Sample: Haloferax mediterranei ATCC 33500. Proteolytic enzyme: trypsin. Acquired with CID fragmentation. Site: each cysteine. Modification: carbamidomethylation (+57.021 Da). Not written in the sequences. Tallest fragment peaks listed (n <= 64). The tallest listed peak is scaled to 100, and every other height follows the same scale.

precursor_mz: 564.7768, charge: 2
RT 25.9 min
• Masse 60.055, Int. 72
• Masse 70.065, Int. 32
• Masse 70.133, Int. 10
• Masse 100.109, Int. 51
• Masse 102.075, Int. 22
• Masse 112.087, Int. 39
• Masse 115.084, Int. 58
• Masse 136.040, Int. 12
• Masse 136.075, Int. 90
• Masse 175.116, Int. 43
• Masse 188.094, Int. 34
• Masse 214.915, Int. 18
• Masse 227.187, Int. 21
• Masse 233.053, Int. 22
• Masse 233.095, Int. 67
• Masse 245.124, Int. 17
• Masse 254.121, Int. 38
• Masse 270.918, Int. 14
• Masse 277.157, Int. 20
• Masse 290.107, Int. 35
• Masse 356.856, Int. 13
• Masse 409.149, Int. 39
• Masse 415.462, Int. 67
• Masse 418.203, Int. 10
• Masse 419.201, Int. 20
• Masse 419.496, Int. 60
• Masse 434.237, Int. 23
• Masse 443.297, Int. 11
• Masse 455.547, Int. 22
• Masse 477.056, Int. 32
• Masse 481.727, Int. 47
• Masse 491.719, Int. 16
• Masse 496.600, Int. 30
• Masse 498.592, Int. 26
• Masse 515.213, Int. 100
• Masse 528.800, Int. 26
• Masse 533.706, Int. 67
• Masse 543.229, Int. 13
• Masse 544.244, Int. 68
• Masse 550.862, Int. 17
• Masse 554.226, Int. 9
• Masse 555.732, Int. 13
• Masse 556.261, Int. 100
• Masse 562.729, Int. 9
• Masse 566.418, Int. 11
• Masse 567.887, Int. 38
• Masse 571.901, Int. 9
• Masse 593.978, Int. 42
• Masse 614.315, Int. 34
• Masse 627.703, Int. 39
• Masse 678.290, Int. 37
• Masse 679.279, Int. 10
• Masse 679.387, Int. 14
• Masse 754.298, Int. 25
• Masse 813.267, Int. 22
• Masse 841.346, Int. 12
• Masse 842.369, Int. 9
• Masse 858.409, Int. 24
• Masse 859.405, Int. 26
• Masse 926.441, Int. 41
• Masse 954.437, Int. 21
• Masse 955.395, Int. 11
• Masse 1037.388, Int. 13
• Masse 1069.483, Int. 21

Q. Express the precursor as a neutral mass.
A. 1127.539 Da; that is (m/z − 1.00728) times 2.

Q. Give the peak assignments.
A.
112.087,imm(R-NH3)
136.075,imm(Y)
175.116,y1
254.121,b2-NH3
434.237,y3-NH3
515.213,b4
556.261,precursor-NH3++
678.290,b5
841.346,b6
858.409,y6
926.441,a7
954.437,b7

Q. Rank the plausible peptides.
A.
- RNEDYYLR [probable, 95%]

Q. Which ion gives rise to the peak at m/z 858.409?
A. m/z 858.409 is identified as y6, representing the last 6 residues (EDYYLR), charge 1+.